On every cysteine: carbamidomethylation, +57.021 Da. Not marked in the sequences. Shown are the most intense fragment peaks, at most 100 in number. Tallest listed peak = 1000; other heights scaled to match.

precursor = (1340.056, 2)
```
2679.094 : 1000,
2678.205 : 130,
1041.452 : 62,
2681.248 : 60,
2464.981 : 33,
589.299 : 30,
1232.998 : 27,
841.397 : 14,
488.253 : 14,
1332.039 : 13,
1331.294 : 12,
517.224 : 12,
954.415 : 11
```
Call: DVCGLCGGDGSSCSLISDSYTGGQAR [low]
Precursor neutral mass: 2678.097 Da
Matched peaks: {"y5": 488.253, "y6": 589.299, "y9": 954.415, "y10": 1041.452, "y24^2": 1232.998, "y24": 2464.981, "precursor": 2679.094}

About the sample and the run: Protease used: trypsin. Instrument used: timsTOF Pro.